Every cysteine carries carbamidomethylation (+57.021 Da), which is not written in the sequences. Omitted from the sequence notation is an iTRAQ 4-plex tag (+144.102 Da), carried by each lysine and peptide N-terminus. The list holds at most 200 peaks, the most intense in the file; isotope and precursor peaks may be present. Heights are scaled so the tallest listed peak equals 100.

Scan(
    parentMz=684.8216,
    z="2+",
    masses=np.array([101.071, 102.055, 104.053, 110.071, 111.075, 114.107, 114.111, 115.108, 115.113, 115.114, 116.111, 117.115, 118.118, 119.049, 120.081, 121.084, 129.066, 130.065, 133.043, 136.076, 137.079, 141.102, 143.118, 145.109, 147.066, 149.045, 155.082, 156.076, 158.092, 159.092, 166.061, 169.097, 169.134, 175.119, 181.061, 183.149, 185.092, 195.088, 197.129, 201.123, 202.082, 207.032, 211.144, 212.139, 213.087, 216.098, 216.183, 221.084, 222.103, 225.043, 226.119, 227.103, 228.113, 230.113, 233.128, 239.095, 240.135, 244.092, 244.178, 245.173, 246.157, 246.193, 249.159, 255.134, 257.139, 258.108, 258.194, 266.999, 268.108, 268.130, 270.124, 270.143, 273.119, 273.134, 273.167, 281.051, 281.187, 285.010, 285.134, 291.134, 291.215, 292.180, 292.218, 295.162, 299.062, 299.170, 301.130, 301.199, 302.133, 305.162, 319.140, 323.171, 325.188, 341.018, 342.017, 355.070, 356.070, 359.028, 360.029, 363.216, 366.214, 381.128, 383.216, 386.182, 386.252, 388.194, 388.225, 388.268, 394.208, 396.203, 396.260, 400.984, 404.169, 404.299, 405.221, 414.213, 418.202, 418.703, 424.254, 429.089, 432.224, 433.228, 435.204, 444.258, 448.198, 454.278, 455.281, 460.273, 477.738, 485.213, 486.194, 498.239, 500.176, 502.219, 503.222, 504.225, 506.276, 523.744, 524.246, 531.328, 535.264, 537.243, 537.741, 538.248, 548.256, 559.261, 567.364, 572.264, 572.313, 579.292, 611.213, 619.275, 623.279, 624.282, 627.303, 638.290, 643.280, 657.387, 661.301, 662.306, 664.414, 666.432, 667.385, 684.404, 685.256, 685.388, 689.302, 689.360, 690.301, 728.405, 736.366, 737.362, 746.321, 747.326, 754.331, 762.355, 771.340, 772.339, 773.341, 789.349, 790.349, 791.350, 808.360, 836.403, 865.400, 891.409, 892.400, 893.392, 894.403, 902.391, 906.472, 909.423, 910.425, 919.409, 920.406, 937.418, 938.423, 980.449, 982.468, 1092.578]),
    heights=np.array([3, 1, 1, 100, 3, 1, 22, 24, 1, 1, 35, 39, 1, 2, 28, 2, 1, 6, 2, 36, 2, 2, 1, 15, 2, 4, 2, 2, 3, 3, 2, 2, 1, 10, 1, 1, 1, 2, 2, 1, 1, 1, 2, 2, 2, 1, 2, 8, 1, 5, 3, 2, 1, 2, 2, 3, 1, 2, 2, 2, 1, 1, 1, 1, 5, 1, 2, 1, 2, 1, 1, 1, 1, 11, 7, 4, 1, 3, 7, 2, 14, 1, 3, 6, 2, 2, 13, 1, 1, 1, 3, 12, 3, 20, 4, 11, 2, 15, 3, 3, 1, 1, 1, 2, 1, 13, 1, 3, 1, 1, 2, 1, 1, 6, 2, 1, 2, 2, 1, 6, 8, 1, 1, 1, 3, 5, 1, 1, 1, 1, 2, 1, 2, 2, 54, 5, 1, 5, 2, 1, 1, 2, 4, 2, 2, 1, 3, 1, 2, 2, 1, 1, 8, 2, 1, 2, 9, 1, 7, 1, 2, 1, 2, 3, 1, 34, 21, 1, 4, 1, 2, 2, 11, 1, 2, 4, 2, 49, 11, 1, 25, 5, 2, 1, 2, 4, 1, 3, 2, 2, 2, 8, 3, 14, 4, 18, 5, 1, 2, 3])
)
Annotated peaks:
110.071	imm. H
503.222	b_3
772.339	b_5-H2O
117.115	reporter
136.076	imm. Y
116.111	reporter
120.081	imm. F
790.349	b_5
115.108	reporter
114.111	reporter
689.302	b_4
937.418	b_6
145.109	whole tag
919.409	b_6-H2O
388.194	b_2
301.130	int HY
273.134	int HY-CO
773.341	b_5-H2O 13C
909.423	a_6
432.224	y_3
273.167	b_1
661.301	a_4
285.134	int FH
295.162	y_2
791.350	b_5 13C
504.225	b_3 13C
257.139	int FH-CO
938.423	b_6 13C
920.406	b_6-H2O 13C
762.355	a_5
537.741	b_7^2
690.301	b_4 13C
910.425	a_6 13C
159.092	imm. W
101.071	imm. Q
448.198	int FHY
111.075	imm. H 13C
245.173	a_1
486.194	b_3-NH3
538.248	b_7^2 13C
137.079	imm. Y 13C
579.292	y_4
121.084	imm. F 13C
386.182	int TFH
118.118	reporter 13C
485.213	b_3-H2O
114.107	reporter
302.133	int HY 13C
414.213	y_3-H2O
572.264	int WTFH
662.306	a_4 13C
115.113	reporter
435.204	int WTF
433.228	y_3 13C
619.275	b_8^2
115.114	reporter
Top hit: QDDWTFHYL, 99%
Modifications: only the fixed ones; Mass error: +1.3 ppm; Intensity explained: 61%; Cleavages seen: 8 of 8; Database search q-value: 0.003; Source protein: NADH dehydrogenase [ubiquinone] 1 alpha subcomplex subunit 10, mitochondrial (Ndufa10, Q99LC3); Location: 286-294; Order not shown by the fragments: none

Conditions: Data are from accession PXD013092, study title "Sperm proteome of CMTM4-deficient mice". In terms of species, the sample is from Mus musculus. Enzyme: trypsin. Instrument | Q Exactive.